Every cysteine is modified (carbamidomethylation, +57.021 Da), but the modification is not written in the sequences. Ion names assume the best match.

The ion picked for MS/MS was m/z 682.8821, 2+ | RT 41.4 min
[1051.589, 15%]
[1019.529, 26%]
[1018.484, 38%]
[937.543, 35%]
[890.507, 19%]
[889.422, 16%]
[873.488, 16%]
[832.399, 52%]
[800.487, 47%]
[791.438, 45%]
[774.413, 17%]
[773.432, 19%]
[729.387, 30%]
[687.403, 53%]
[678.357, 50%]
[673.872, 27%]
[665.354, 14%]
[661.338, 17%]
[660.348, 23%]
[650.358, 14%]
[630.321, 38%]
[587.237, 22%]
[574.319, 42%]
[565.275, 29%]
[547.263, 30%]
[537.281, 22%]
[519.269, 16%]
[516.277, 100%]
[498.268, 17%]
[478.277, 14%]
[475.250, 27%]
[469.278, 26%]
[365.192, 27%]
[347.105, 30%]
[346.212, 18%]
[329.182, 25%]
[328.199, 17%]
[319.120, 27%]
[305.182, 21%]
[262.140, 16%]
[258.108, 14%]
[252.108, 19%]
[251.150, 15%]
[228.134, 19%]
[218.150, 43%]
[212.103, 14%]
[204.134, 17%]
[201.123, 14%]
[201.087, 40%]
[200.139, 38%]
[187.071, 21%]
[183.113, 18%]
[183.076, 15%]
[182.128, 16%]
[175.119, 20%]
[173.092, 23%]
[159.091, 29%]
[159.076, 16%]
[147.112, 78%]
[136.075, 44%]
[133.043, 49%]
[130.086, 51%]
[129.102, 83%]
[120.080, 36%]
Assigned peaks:
- 147.11: y1 +K
- 218.15: y2 +A
- 346.21: y3 +Q
- 475.25: y4 +E
- 574.32: y5 +V
- 687.40: y6 +I
- 800.49: y7 +L
- 937.54: y8 +H
- 469.28: y8^2
- 1051.59: y9 +N
- 201.09: b2 +EA
- 565.28: b5 +LNH
- 678.36: b6 +L
- 791.44: b7 +I
- 890.51: b8 +V
- 129.10: y1-18
- 130.09: y1-17
- 200.14: y2-18
- 201.12: y2-17
- 328.20: y3-18
- 329.18: y3-17
- 183.08: b2-18
- 547.26: b5-18
- 660.35: b6-18
- 773.43: b7-18
- 774.41: b7-17
- 873.49: b8-17
- 173.09: a2
- 537.28: a5
- 650.36: a6
- 673.87: prec-18^2
- 228.13: LN internal
- 251.15: HL internal
- 252.11: NH internal
- 258.11: EQ internal
- 365.19: LNH internal
- 478.28: LNHL internal
Candidates, best first:
* EALNHLIVEQAK | 99%
Modifications: none
Elemental formula: C60H101N17O19
Calculated mass: 1363.7460 Da
Bond coverage: 10 of 11
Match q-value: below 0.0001
Species: Zalophus californianus
Observed mass: 1363.750 Da
Residues the ladder does not order: E1-A2

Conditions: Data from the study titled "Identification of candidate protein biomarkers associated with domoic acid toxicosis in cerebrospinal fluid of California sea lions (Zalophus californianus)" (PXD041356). The material is from Zalophus californianus. Recorded for this sample: material: cerebrospinal fluid; setting: stranded animals in rehabilitation, collected post-mortem. Protease for the digest: trypsin. Mass spectrometer: Orbitrap Fusion Lumos.